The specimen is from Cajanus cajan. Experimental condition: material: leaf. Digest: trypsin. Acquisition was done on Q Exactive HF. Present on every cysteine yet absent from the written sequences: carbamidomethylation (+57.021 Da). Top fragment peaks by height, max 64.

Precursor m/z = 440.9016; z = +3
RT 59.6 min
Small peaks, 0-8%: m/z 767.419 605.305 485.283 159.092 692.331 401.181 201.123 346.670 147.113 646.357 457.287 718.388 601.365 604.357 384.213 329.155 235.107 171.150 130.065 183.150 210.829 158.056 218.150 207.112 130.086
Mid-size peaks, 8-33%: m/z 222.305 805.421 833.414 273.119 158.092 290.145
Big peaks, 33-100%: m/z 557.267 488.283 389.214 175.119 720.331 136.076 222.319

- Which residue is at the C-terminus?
  Arginine [R].

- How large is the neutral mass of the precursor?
  M = (m/z − 1.00728) × 3 = 1319.683 Da.

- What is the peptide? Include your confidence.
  {"DIRGDYLVVDR": "high"}

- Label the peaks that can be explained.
  136.076 immonium Y | 158.092 y1-NH3 | 175.119 y1 | 201.123 a2 | 273.119 y2-NH3 | 290.145 y2 | 329.155 internal-RGD | 389.214 y3 | 488.283 y4 | 557.267 b5 | 601.365 y5 | 692.331 a6 | 720.331 b6 | 805.421 a7 | 833.414 b7

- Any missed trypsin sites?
  Count: 1. Location: after R3.